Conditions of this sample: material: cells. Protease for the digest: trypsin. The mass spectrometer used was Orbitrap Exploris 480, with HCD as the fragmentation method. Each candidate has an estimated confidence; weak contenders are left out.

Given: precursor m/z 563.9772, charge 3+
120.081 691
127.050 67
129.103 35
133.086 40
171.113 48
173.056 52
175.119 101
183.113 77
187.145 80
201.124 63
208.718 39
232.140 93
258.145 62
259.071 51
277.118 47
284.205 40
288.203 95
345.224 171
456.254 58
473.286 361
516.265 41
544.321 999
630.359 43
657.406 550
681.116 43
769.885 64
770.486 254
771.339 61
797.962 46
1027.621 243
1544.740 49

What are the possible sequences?
GDFETISGLLIAQLGR
Assignment confidence: 99%

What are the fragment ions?
175.119 y1; 232.140 y2; 345.224 y3; 473.286 y4; 544.321 y5; 657.406 y6; 770.486 y7; 1027.621 y10; 173.056 b2; 456.254 y4-NH3; 171.113 GL internal; 183.113 IS-H2O internal; 201.124 IS internal; 258.145 ISG internal; 277.118 FE internal; 120.081 immonium F